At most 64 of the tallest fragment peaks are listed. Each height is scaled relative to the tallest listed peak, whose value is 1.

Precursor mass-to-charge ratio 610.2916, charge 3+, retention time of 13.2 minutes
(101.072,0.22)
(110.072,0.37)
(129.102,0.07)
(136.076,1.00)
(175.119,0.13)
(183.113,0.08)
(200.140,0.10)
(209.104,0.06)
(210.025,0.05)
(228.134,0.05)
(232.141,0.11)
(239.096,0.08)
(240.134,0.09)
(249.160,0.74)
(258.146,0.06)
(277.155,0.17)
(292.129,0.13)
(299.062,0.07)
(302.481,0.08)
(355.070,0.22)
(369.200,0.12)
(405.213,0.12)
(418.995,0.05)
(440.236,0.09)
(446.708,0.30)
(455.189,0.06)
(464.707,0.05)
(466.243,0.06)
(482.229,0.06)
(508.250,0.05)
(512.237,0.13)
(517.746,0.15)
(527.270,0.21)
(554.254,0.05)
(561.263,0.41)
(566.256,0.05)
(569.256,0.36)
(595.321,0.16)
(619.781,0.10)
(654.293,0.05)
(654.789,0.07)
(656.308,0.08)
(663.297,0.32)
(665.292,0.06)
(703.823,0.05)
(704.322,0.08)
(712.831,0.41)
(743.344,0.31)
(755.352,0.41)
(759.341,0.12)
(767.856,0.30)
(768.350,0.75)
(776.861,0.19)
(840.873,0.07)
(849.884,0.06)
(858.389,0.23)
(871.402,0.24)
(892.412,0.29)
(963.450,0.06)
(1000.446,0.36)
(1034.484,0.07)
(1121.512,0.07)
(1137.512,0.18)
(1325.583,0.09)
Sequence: IYQVSTHEQSESAHGR 0.50; else LYQVSTHEQSESAHGR 0.50
Peak annotations (first sequence):
| m/z | ion |
|---|---|
| 101.07 | Q immonium |
| 110.07 | H immonium |
| 136.08 | Y immonium |
| 175.12 | y1 |
| 200.14 | QV-CO internal |
| 209.10 | AH internal |
| 228.13 | QV internal |
| 232.14 | y2 |
| 249.16 | a2 |
| 277.16 | b2 |
| 292.13 | YQ internal |
| 369.20 | y3 |
| 405.21 | b3 |
| 440.24 | y4 |
| 455.19 | STHE internal |
| 527.27 | y5 |
| 569.26 | y10^2+ |
| 619.78 | y11^2+ |
| 654.29 | y12-H2O^2+ |
| 654.79 | y12-NH3^2+ |
| 656.31 | y6 |
| 663.30 | y12^2+ |
| 703.82 | y13-H2O^2+ |
| 704.32 | y13-NH3^2+ |
| 712.83 | y13^2+ |
| 743.34 | y7 |
| 767.86 | y14-H2O^2+ |
| 768.35 | y14-NH3^2+ |
| 776.86 | y14^2+ |
| 849.88 | y15-NH3^2+ |
| 858.39 | y15^2+ |
| 871.40 | y8 |
| 1000.45 | y9 |
| 1137.51 | y10 |
| 1325.58 | y12 |

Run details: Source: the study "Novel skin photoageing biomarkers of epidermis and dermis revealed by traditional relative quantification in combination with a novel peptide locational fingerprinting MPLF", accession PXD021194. Sample species: Homo sapiens. Experimental condition: material: skin epidermis. Digestion protease: trypsin. The spectra come from Q Exactive, and fragmentation was by HCD.